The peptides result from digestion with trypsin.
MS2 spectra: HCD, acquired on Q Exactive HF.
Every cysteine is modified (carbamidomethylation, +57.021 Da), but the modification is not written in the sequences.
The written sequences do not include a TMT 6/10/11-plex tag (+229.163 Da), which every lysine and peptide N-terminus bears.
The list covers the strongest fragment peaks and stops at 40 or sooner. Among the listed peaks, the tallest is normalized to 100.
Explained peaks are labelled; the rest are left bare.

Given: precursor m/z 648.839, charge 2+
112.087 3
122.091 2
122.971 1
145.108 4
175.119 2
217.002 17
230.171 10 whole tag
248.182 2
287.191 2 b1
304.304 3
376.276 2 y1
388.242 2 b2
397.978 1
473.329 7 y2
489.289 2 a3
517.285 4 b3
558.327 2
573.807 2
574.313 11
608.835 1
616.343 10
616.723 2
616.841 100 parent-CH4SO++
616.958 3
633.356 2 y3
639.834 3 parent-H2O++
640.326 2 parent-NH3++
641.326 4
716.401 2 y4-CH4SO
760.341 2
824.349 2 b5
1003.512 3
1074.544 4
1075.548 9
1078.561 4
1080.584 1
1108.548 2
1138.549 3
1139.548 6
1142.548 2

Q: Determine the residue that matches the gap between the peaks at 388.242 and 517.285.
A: It works out to 129.043, which fits glutamate (E) (residue mass 129.043).

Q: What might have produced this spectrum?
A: GTEM(ox)CPK
Posterior probability: 99%

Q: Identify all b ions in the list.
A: b1, b2, b3 and b5.

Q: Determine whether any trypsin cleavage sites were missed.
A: No.

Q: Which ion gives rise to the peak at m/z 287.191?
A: At m/z 287.191: b1, corresponding to the first residue (G), charge 1+.